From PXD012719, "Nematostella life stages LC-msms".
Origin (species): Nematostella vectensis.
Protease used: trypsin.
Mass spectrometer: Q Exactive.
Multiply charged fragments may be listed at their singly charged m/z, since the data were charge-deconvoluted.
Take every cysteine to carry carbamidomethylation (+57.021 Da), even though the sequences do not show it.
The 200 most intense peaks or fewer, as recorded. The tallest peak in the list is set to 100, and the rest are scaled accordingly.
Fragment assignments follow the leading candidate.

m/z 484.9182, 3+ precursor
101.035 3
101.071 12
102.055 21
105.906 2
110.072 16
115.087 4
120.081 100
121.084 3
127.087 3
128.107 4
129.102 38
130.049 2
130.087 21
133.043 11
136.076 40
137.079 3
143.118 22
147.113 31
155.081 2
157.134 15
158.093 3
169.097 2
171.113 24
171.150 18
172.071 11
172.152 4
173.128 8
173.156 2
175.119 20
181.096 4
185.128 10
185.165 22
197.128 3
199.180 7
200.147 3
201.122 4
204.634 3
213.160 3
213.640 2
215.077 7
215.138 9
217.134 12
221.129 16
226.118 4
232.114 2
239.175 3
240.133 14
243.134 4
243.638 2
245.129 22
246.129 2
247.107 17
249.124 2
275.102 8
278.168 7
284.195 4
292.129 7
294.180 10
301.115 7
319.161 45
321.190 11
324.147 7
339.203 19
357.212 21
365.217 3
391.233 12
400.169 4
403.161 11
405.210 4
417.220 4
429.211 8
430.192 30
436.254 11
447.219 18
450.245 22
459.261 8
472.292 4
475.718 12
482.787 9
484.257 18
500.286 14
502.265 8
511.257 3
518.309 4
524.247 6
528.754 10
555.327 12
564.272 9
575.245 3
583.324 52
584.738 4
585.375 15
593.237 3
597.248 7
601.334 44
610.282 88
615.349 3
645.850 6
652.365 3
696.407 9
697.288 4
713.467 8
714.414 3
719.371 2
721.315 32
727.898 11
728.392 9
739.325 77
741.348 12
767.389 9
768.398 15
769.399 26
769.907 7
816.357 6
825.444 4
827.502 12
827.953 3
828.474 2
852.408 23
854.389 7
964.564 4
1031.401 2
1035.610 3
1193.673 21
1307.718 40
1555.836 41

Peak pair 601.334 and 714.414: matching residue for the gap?
Between the peaks lies a gap of 113.080, matching leucine or isoleucine (L/I), for which the residue mass is 113.084.

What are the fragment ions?
147.113,y1
319.161,y3
447.219,y4
610.282,y5
739.325,y6
852.408,y7
357.212,b3
601.334,b5
714.414,b6
129.102,y1-H2O
130.087,y1-NH3
429.211,y4-H2O
430.192,y4-NH3
721.315,y6-H2O
240.133,b2-H2O
339.203,b3-H2O
436.254,b4-H2O
583.324,b5-H2O
696.407,b6-H2O
825.444,b7-H2O
102.055,a1
197.128,int VP
215.138,int IE-CO
217.134,int PF-CO
243.134,int IE
245.129,int PF
292.129,int YQ
301.115,int QGD
472.292,int KVPF
101.071,immonium Q
120.081,immonium F
136.076,immonium Y
121.084,immonium F iso1
137.079,immonium Y iso1

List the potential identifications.
EKVPFIEYQGDK (very strong)